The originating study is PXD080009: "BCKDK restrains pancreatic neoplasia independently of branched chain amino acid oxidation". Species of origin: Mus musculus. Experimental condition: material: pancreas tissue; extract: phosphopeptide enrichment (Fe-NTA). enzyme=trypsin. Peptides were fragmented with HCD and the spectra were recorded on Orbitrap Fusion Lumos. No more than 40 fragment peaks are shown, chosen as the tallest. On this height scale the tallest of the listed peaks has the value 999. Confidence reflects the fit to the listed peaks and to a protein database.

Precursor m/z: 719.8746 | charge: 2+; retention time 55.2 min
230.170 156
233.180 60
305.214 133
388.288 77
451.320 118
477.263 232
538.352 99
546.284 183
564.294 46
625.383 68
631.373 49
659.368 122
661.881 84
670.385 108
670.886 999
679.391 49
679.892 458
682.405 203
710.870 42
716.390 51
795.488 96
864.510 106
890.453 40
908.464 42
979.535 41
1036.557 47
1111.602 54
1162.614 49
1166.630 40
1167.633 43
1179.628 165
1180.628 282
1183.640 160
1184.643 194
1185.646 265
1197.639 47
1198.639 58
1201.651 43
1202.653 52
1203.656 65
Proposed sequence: [TMTpro]-GDS[Phospho]IGSSK[TMTpro]
P(correct): 99%
Formula: C45[13C]14H102N11[15N]4O23P; Precursor mass error: -1.1 ppm; Intensity explained: 48%; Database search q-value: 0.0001; Source protein: R3H domain-containing protein 2 (R3hdm2, Q80TM6); Residues: 391-398; Organism: Mus musculus; Neutral mass: 1437.735 Da
Matched peaks:
451.320	y1
538.352	y2
625.383	y3
682.405	y4
795.488	y5
477.263	b2
864.510	y6-H3PO4
979.535	y7-H3PO4
546.284	b3-H3PO4
659.368	b4-H3PO4
716.390	b5-H3PO4
890.453	b7-H3PO4
670.886	precursor-H3PO4^2+
710.870	precursor-H2O^2+
305.214	whole tag